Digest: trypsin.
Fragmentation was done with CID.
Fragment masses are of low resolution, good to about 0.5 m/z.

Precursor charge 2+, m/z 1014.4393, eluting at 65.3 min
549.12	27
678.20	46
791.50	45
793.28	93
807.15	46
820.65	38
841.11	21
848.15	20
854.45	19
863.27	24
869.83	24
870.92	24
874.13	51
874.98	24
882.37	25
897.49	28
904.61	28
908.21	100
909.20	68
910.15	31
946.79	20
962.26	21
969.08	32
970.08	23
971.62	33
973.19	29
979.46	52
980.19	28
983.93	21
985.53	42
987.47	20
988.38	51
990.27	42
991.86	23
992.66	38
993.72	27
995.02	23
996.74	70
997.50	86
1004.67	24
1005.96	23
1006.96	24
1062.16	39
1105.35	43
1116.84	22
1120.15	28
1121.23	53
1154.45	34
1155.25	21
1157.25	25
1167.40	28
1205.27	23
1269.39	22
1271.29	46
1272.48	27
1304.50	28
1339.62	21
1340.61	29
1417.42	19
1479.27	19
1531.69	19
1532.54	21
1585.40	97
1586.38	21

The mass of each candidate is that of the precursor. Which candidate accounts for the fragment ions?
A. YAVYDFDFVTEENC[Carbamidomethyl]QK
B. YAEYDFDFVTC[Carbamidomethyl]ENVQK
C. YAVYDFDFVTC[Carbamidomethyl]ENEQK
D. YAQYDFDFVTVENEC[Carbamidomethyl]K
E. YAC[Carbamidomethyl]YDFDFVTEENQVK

The peptide is YAVYDFDFVTEENC[Carbamidomethyl]QK (A). Ion matches (b and y): 13 for A, 2 for B, 10 for C, 1 for D and 4 for E.

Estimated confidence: 99%
Assignments: y7 = 908.21, y7 iso1 = 909.20, b7 = 874.13, y6 = 807.15, y5 = 678.20, y9 = 1154.45, y14^2 = 897.49, y4 = 549.12, b7 iso1 = 874.98, y10 = 1269.39, y9 iso1 = 1155.25, y12 iso1 = 1532.54, y12 = 1531.69